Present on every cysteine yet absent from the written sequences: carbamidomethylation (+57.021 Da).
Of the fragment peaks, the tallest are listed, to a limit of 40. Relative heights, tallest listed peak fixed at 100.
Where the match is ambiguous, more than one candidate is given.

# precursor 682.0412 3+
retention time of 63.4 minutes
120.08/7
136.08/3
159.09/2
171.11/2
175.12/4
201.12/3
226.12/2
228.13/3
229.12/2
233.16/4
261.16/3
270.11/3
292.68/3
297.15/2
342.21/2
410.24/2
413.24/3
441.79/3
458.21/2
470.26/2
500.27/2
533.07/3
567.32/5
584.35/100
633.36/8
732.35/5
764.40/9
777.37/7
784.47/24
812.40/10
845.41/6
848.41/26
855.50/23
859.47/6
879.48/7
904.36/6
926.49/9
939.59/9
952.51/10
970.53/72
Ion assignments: 175.12 = y1, 584.35 = y5, 292.68 = y5++, 784.47 = y7, 855.50 = y8, 970.53 = y9, 171.11 = b2, 228.13 = b3, 777.37 = b8, 848.41 = b9, 567.32 = y5-NH3, 952.51 = y9-H2O, 201.12 = int SL, 226.12 = int PQ, 229.12 = int LD, 297.15 = int PQA, 410.24 = int PQAI, 413.24 = int LDAL, 120.08 = imm. F
Candidate sequences:
1) VAGFSSLDALIDATVPQAIR: 90%
Modified residues: none; Chemical formula: C91H150N24O29; Theoretical neutral mass: 2043.1001 Da; Intensity explained: 74%; Source protein: Glycine cleavage system P-protein N-terminal domain-containing protein (PPAR00522_LOCUS19934, A0A7S0VS26); Location: 123-142; Neutral mass: 2043.102 Da; Residues the ladder does not order: V1-A2, F4-D8, T14-V15, P16-I19

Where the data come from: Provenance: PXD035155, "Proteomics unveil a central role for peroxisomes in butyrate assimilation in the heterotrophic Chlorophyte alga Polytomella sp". The sample material stems from Polytomella sp. SAG 198.80. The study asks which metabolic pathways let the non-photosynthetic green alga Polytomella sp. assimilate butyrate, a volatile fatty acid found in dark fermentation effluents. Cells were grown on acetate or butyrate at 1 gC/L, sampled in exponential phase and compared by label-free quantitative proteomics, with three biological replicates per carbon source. Experimental condition: strain: SAG 198.80; material: cells; medium: HBP medium with butyrate (1 gC/L); time: exponential growth phase. The protein sample was treated with trypsin for digestion. The peptides were measured on Q Exactive HF.